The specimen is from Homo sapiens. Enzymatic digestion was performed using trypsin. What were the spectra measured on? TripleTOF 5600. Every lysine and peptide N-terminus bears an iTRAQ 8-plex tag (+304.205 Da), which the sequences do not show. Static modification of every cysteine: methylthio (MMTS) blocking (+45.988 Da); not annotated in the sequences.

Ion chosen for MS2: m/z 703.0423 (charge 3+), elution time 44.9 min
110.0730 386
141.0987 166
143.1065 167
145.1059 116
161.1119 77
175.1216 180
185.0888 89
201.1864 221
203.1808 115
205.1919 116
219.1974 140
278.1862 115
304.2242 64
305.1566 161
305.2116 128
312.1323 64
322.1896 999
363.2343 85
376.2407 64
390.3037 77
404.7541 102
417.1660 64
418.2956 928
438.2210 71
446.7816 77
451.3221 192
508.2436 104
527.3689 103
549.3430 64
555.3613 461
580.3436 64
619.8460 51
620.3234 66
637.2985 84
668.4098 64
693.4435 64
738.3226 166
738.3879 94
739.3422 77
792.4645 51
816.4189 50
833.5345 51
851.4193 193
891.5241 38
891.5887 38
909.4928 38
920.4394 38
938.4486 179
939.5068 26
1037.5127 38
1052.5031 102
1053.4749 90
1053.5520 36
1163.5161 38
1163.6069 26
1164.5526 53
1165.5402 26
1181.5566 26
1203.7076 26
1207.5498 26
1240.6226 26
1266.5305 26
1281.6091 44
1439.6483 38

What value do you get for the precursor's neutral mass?
With 1.00728 as the proton mass, (m/z − 1.00728) × 3 = 2106.105 Da.

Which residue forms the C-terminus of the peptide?
Arginine, symbol R.

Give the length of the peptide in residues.
A total of 16 residues.

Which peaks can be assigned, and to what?
- 175.1216: y1 +R
- 322.1896: y2 +F
- 508.2436: y4 +AD
- 637.2985: y5 +E
- 851.4193: y7 +LT
- 938.4486: y8 +S
- 1052.5031: y9 +N
- 1281.6091: y11 +TQ
- 1439.6483: y13 +GT
- 418.2956: b1 +L
- 555.3613: b2 +H
- 278.1862: b2++
- 363.2343: b4++ +LG
- 305.1566: y2-NH3
- 920.4394: y8-H2O
- 1163.5161: y10-NH3
- 404.7541: b5-H2O++
- 619.8460: b9-H2O++
- 620.3234: b9-NH3++
- 390.3037: a1
- 527.3689: a2
- 110.0730: Imm-H
- 305.2116: intact tag

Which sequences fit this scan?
{"LHLGTTQNSLTEADFR": "almost certain"}